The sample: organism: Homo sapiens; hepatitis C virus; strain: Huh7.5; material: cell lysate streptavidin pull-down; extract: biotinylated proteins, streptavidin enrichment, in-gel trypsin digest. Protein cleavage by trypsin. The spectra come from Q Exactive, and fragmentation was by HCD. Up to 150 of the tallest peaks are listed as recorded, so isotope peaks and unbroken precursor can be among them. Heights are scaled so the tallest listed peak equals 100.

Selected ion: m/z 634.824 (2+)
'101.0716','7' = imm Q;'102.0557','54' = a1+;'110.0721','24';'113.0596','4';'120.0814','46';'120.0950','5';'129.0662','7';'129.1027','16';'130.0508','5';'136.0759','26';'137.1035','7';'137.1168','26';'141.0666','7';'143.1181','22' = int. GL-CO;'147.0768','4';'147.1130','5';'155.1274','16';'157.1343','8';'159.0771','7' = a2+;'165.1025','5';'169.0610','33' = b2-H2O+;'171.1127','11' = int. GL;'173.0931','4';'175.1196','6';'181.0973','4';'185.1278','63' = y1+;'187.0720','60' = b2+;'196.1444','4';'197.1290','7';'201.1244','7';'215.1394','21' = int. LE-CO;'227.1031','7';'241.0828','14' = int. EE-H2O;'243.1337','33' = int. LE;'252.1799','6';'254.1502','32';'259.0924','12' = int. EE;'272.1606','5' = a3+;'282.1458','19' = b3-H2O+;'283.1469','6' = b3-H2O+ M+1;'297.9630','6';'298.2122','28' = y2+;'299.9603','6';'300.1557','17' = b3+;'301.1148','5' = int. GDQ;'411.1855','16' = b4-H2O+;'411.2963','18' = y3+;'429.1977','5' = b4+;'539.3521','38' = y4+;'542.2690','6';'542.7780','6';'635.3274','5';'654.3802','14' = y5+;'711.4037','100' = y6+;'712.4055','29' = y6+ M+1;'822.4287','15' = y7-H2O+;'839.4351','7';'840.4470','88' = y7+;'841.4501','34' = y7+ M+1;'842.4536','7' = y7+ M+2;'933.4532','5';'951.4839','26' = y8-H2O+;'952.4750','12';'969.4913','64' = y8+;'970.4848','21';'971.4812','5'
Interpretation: EGLEEGDQILR[Label:13C(6)15N(4)]
Reliability: 99%
Elemental formula: C46[13C]6H87N11[15N]4O21; Explained intensity: 70%; Backbone bonds with an ion: 9 of 10; Protein match: Tight junction protein 1 (TJP1, Q07157); Position in protein: 459-469